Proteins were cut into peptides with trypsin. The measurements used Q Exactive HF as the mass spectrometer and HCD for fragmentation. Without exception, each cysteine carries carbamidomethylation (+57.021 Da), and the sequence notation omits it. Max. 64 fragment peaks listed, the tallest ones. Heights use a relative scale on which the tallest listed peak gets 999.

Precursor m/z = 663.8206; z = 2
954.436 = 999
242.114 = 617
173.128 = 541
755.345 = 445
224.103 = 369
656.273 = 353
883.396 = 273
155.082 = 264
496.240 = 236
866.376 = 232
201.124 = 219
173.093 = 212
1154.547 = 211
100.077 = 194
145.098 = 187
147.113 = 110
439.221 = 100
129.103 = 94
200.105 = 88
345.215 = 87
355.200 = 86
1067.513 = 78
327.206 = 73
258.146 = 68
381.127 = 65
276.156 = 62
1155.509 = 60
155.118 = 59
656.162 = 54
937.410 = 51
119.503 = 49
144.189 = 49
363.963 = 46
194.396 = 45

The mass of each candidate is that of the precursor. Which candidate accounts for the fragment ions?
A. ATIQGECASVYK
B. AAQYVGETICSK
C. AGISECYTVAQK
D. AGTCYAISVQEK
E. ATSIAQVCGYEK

E

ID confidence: 99%
Peak identities: 129.10 (y1-H2O) | 145.10 (a2) | 147.11 (y1) | 155.08 (b2-H2O) | 173.09 (b2) | 173.13 (int(SI-CO)) | 200.11 (int(AQ)) | 201.12 (int(SI)) | 242.11 (b3-H2O) | 258.15 (y2-H2O) | 276.16 (y2) | 355.20 (b4-H2O) | 439.22 (y3) | 496.24 (y4) | 656.27 (y5) | 755.35 (y6) | 866.38 (y7-NH3) | 883.40 (y7) | 937.41 (y8-NH3) | 954.44 (y8) | 1067.51 (y9) | 1154.55 (y10)